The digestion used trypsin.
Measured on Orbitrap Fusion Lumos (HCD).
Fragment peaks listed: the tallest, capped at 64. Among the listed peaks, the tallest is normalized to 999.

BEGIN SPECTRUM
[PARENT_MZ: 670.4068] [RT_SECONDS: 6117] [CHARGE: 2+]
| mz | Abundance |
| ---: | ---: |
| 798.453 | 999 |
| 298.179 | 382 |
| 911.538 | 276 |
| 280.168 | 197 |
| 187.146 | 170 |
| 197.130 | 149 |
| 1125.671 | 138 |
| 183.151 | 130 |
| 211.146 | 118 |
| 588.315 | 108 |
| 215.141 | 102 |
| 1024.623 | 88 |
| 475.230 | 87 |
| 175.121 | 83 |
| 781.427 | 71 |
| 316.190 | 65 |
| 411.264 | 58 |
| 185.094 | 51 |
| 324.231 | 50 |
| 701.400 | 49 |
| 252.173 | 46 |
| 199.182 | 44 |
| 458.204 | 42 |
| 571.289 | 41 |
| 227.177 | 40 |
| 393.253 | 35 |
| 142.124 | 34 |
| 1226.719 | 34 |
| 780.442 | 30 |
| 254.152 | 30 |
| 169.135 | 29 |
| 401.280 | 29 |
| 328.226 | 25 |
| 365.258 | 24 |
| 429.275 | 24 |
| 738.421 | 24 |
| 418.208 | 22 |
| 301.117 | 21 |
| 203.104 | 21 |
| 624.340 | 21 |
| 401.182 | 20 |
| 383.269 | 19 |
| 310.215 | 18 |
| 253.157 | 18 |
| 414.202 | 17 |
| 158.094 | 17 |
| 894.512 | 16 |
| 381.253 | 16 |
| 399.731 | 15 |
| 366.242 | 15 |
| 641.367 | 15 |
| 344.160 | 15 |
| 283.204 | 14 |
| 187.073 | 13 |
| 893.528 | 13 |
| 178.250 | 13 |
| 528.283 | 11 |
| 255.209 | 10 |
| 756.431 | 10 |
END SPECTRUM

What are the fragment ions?
y1 +R (175.121); y4 +GGE (418.208); y5 +G (475.230); y6 +L (588.315); y7 +I (701.400); y8 +P (798.453); y8²⁺ (399.731); y9 +L (911.538); y10 +I (1024.623); y11 +T (1125.671); y12 +T (1226.719); b2 +IT (215.141); b3 +T (316.190); b4 +I (429.275); y1-NH3 (158.094); y3-NH3 (344.160); y4-NH3 (401.182); y5-NH3 (458.204); y6-NH3 (571.289); y8-H2O (780.442); y8-NH3 (781.427); y9-H2O (893.528); y9-NH3 (894.512); b2-H2O (197.130); b3-H2O (298.179); b4-H2O (411.264); a2 (187.146); a4 (401.280); int(LP-CO) (183.151); int(TT-H2O) (185.094); int(GE) (187.073); int(IL-CO) (199.182); int(TT) (203.104); int(LP) (211.146); int(IL) (227.177); int(GGGE) (301.117); int(TIL-H2O) (310.215); int(ILP) (324.231); int(TIL) (328.226); int(PILG) (381.253)

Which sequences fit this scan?
ITTILPILGGGER
Assignment confidence: 99%
Not ruled out: none

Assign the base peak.
The annotation at m/z 798.453 is y8, which stands for the last 8 residues (PILGGGER), charge 1+.